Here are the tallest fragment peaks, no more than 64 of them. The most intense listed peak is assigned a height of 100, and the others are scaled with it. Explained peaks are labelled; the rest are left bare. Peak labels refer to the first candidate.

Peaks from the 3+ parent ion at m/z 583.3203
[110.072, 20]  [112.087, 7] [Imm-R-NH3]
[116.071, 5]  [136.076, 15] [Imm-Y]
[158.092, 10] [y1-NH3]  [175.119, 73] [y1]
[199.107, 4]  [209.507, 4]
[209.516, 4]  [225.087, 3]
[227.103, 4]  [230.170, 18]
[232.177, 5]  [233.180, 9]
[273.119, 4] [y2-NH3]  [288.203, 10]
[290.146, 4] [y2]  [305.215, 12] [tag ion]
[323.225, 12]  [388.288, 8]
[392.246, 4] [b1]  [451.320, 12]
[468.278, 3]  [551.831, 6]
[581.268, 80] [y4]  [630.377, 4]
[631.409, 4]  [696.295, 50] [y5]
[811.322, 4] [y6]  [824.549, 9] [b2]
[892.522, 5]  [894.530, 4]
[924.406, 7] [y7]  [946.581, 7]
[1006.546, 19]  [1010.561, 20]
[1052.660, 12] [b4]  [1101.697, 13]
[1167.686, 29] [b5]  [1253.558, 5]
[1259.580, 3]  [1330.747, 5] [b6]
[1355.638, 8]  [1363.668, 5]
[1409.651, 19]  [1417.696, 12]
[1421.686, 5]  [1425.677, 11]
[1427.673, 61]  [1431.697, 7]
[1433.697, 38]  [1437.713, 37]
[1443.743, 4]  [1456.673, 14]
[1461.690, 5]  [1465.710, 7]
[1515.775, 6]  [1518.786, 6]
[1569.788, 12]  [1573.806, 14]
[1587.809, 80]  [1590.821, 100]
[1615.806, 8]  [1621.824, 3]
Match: [TMTpro]-SK[TMTpro]LDDYQDR
Chance of being right: 99%
Modified residues: a TMTpro tag on the N-terminus and a TMTpro tag on K2; Molecular formula: C63[13C]14H124N16[15N]4O25; Explained intensity: 33%; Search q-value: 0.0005; Taxon: Python bivittatus; Precursor neutral mass: 1746.939 Da

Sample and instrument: Taxonomy: Python bivittatus. Enzyme: trypsin. Acquisition instrument: Q Exactive HF-X. The peak lists were processed by MaxQuant, which moves fragments of known charge to their 1+ m/z.